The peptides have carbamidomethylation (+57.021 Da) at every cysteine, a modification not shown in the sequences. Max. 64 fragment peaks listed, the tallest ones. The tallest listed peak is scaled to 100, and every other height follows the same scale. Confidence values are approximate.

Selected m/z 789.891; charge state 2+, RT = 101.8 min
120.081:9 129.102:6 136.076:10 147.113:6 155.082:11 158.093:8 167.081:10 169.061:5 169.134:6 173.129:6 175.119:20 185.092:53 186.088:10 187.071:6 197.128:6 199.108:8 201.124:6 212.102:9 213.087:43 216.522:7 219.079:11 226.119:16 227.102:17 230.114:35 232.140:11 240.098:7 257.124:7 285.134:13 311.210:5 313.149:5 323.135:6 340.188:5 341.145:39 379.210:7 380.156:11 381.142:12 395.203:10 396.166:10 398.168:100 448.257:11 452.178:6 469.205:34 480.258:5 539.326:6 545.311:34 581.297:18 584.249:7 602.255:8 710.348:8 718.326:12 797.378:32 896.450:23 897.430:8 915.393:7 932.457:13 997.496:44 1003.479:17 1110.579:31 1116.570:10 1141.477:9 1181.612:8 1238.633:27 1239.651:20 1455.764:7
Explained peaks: 120.08 immonium F, 158.09 y1-NH3, 173.13 internal TV-CO, 175.12 y1, 185.09 a2, 186.09 internal QG, 201.12 internal TV, 213.09 b2, 232.14 y2, 257.12 internal AQG, 313.15 a3, 323.14 b3-H2O, 341.15 b3, 379.21 y3, 380.16 b4-H2O, 381.14 b4-NH3, 398.17 b4, 452.18 b5-NH3, 469.21 b5, 480.26 y4, 710.35 y6, 797.38 y7, 896.45 y8, 997.50 y9, 1110.58 y10, 1181.61 y11, 1238.63 y12
Possible identities:
* [Delta:H(2)C(2)]-DAQGALTVSETTFGR: moderate, 80%
Precursor neutral mass: 1577.767 Da

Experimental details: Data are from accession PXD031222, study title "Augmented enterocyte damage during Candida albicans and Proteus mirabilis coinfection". Species listed for the study: Candida albicans and Proteus mirabilis HI4320. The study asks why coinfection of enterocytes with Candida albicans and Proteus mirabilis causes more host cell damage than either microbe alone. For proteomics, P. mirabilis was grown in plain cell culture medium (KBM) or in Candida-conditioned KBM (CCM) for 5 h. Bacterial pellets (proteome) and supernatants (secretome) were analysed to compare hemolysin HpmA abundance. Sample conditions: strain: HI4320; medium: KBM cell culture medium; treatment: none (unconditioned medium); time: 5 h. Enzymatic digestion was performed using trypsin. The data come from Q Exactive HF.